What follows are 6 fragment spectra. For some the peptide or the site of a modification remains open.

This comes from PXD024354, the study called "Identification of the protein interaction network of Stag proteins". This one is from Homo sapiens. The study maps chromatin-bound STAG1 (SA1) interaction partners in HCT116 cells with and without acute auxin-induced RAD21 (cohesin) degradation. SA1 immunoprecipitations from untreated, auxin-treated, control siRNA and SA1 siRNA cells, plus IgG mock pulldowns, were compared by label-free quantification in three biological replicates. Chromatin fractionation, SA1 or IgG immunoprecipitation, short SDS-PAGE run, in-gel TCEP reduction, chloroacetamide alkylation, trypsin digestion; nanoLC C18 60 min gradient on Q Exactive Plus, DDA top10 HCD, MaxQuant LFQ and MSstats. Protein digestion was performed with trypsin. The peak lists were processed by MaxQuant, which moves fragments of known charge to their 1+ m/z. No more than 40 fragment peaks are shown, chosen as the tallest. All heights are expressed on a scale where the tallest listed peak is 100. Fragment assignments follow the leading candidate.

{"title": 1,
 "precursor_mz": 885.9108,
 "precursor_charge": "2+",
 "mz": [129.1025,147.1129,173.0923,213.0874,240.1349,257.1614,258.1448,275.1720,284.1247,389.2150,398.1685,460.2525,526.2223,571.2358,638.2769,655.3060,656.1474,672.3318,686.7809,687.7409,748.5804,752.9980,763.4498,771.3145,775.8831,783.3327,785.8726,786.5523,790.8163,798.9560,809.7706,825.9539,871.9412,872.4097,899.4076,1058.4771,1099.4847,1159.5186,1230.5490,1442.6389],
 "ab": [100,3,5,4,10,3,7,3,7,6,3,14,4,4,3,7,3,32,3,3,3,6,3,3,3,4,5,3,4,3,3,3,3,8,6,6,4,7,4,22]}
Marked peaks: 147.1129 = y1, 275.1720 = y2, 389.2150 = y3, 460.2525 = y4, 672.3318 = y6, 872.4097 = y8, 1058.4771 = y10, 1159.5186 = y11, 1442.6389 = y14, 785.8726 = y15++, 899.4076 = b9, 1099.4847 = b11, 129.1025 = y1-H2O, 257.1614 = y2-H2O, 258.1448 = y2-NH3, 655.3060 = y6-NH3, 173.0923 = a2, 213.0874 = int. PD, 284.1247 = int. PDA, 398.1685 = int. PDAN, 526.2223 = int. PDANQ, 571.2358 = int. PDATAD
Hits:
#1 AEKPDATADAEPDANQK - 0.99
PTMs: none; Elemental formula: C72H115N21O31; Protein: Msx2-interacting protein (SPEN, Q96T58); Protein positions: 1774-1790

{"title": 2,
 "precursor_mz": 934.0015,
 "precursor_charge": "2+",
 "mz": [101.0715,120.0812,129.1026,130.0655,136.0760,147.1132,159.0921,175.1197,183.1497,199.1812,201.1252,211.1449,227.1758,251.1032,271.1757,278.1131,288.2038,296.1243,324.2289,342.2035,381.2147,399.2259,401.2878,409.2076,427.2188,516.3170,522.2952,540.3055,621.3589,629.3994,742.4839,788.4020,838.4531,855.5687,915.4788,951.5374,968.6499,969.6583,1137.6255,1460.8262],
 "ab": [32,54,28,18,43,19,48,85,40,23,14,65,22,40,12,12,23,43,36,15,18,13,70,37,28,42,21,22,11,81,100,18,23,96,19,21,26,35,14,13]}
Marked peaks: 175.1197 = y1, 838.4531 = y6, 951.5374 = y7, 1137.6255 = y8, 1460.8262 = y11, 251.1032 = a2, 324.2289 = int. PLL, 101.0715 = imm. Q, 120.0812 = imm. F, 136.0760 = imm. Y, 159.0921 = imm. W
Hits:
#1 DYQPLLWIFQQLFR - 0.90
PTMs: none; Elemental formula: C92H131N21O21; Protein: pre-rRNA 2'-O-ribose RNA methyltransferase FTSJ3 (FTSJ3, Q8IY81); Protein positions: 163-176

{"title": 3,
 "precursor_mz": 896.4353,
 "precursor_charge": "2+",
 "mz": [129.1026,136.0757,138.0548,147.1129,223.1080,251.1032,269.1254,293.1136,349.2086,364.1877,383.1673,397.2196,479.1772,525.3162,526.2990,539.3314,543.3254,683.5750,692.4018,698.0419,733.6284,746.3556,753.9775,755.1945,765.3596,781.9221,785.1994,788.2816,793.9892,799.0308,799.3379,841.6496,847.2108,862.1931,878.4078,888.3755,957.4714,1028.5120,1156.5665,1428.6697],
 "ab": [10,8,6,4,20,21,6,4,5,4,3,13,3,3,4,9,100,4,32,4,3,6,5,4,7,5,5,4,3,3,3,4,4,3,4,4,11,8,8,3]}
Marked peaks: 147.1129 = y1, 543.3254 = y5, 957.4714 = y11, 1028.5120 = y12, 1156.5665 = y14, 1428.6697 = y18, 251.1032 = b2, 364.1877 = b3, 129.1026 = y1-H2O, 526.2990 = y5-NH3, 746.3556 = b9-H2O, 223.1080 = a2, 269.1254 = int. PGN, 397.2196 = int. PGNK, 136.0757 = imm. Y
Hits:
#1 SYLSGGAGAAGGGGADPGNKK - 0.90
PTMs: none; Elemental formula: C74H118N24O28; Protein: Transcriptional repressor protein YY1 (YY1, P25490); Protein positions: 184-204

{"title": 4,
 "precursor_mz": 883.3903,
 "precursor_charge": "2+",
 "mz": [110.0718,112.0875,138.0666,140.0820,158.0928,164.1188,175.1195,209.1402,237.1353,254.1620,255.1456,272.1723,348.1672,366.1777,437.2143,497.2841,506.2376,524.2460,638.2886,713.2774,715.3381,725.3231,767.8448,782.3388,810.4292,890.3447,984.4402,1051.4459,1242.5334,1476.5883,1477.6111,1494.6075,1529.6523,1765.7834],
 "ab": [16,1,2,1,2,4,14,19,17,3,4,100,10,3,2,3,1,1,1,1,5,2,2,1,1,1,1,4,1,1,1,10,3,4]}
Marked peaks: 175.1195 = y1, 272.1723 = y2, 715.3381 = y7, 984.4402 = y10, 1242.5334 = y14, 1529.6523 = y17, 237.1353 = b2, 366.1777 = b3, 437.2143 = b4, 524.2460 = b5, 638.2886 = b7, 725.3231 = b8, 782.3388 = b9, 1051.4459 = b12, 1494.6075 = b17, 158.0928 = y1-NH3, 254.1620 = y2-H2O, 255.1456 = y2-NH3, 348.1672 = b3-H2O, 506.2376 = b5-H2O, 1476.5883 = b17-H2O, 209.1402 = a2, 1765.7834 = precursor, 110.0718 = imm. H, 112.0875 = imm. R-NH3
Hits:
#1 HVEASGGSGPGDSGPSDPR - 0.99
PTMs: none; Elemental formula: C70H108N24O30; Protein: Zinc finger CCCH domain-containing protein 4 (ZC3H4, Q9UPT8); Protein positions: 873-891

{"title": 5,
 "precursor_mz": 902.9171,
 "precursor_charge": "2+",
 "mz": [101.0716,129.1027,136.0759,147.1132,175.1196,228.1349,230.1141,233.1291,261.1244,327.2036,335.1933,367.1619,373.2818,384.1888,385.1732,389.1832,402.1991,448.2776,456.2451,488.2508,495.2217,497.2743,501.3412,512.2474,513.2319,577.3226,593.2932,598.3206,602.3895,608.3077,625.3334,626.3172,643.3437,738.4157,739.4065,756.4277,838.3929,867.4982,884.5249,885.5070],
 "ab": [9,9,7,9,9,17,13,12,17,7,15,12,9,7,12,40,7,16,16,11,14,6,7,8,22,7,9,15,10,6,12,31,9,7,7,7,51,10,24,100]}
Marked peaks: 147.1132 = y1, 335.1933 = y3, 129.1027 = y1-H2O, 512.2474 = b6-H2O, 513.2319 = b6-NH3, 838.3929 = b10-H2O
Hits:
#1 KAGGTDAPSANGEAGGESTK - 0.60

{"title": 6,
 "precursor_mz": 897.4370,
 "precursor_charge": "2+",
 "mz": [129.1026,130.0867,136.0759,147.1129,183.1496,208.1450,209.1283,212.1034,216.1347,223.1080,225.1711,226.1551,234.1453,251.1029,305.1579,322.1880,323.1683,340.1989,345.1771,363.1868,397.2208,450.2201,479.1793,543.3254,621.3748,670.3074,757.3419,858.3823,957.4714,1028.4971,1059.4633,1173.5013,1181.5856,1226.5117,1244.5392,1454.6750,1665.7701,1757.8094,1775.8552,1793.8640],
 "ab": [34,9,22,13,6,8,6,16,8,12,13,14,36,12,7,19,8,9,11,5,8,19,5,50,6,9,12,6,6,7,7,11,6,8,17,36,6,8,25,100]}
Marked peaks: 147.1129 = y1, 234.1453 = y2, 363.1868 = y3, 450.2201 = y4, 670.3074 = y6, 757.3419 = y7, 858.3823 = y8, 1059.4633 = y10, 1173.5013 = y11, 1244.5392 = y12, 1454.6750 = y14, 1665.7701 = y16, 226.1551 = b2, 340.1989 = b3, 621.3748 = b6, 1181.5856 = b12, 129.1026 = y1-H2O, 130.0867 = y1-NH3, 216.1347 = y2-H2O, 345.1771 = y3-H2O, 208.1450 = b2-H2O, 209.1283 = b2-NH3, 322.1880 = b3-H2O, 323.1683 = b3-NH3, 1793.8640 = precursor, 212.1034 = int. PN, 223.1080 = int. YS-CO, 251.1029 = int. YS, 136.0759 = imm. Y
Hits:
#1 KPNPLANSNTSGYSESK - 0.99
PTMs: none; Elemental formula: C75H120N22O29; Protein: E3 ubiquitin-protein ligase TRIP12 (TRIP12, Q14669); Protein positions: 799-815